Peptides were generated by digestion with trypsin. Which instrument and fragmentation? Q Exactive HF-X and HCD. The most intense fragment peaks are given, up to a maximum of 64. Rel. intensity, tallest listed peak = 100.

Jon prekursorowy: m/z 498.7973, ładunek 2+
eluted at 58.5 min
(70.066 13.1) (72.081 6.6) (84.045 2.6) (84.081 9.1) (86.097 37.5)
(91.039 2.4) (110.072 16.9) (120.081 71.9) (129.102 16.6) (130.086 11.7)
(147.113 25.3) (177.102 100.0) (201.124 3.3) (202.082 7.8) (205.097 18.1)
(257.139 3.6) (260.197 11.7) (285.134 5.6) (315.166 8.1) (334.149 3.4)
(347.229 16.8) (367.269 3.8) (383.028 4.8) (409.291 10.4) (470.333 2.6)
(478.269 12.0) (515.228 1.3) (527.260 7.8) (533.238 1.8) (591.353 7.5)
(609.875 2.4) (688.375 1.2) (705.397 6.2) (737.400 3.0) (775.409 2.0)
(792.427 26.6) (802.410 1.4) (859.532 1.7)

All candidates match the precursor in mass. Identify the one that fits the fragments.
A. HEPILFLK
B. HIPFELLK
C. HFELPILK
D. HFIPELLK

Answer: C
b and y ions with a match: 4 for A, 4 for B, 7 for C and 5 for D.

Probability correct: 99%
Fragment assignments: y1 at 147.113, y2 at 260.197, y4 at 470.333, y7 at 859.532, b2 at 285.134, b4 at 527.260, b6 at 737.400, y1-H2O at 129.102, y1-NH3 at 130.086, a2 at 257.139, imm. P at 70.066, imm. E-H2O at 84.045, imm. K-NH3 at 84.081, imm. L/I at 86.097, imm. H at 110.072, imm. F at 120.081